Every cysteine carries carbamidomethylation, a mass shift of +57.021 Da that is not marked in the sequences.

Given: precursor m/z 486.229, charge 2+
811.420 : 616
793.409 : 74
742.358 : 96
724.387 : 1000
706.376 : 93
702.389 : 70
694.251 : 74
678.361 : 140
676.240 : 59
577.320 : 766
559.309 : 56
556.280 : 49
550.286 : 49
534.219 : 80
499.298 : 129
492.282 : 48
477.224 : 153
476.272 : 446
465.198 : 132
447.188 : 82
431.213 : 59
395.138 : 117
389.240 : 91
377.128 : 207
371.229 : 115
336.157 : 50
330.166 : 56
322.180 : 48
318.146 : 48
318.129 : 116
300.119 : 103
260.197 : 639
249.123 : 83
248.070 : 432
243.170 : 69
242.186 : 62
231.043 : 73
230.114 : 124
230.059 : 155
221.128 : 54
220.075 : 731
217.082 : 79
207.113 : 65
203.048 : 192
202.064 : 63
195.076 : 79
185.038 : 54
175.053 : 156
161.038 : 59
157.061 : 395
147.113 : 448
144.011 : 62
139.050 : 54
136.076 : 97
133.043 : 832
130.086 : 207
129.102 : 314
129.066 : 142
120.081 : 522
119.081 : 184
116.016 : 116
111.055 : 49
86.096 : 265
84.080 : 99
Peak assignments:
| m/z | ion |
|---|---|
| 147.113 | y1+ +K |
| 260.197 | y2+ +L |
| 389.240 | y3+ +E |
| 476.272 | y4+ +S |
| 577.320 | y5+ +T |
| 724.387 | y6+ +F |
| 811.420 | y7+ +S |
| 248.070 | b2+ +CS |
| 395.138 | b3+ +F |
| 129.102 | y1-H2O+ |
| 130.086 | y1-NH3+ |
| 242.186 | y2-H2O+ |
| 243.170 | y2-NH3+ |
| 371.229 | y3-H2O+ |
| 559.309 | y5-H2O+ |
| 706.376 | y6-H2O+ |
| 793.409 | y7-H2O+ |
| 230.059 | b2-H2O+ |
| 377.128 | b3-H2O+ |
| 694.251 | b6-H2O+ |
| 133.043 | a1+ |
| 220.075 | a2+ |
| 477.224 | precursor-H2O++ |
| 217.082 | SE internal |
| 221.128 | FT-CO internal |
| 249.123 | FT internal |
| 300.119 | TSE-H2O internal |
| 318.129 | TSE internal |
| 318.146 | SFT-H2O internal |
| 330.166 | SEL internal |
| 336.157 | SFT internal |
| 431.213 | TSEL internal |
| 465.198 | FTSE internal |
| 84.080 | Imm-K-NH3 |
| 86.096 | Imm-L/I |
| 120.081 | Imm-F |
Best match: CSFTSELK
Confidence: confident, 99%
Mods: only the fixed ones
Elemental formula: C41H66N10O15S
Calculated mass: 970.4430 Da
Backbone bonds with an ion: 7 of 7
Precursor neutral mass: 970.443 Da

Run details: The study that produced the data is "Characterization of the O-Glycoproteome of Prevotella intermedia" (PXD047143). The sample was obtained from Prevotella intermedia ATCC 25611 = DSM 20706. Sample details: strain: ATCC 25611. Protease for the digest: trypsin. The instrument in this experiment was Orbitrap Fusion Lumos; ions were fragmented by HCD.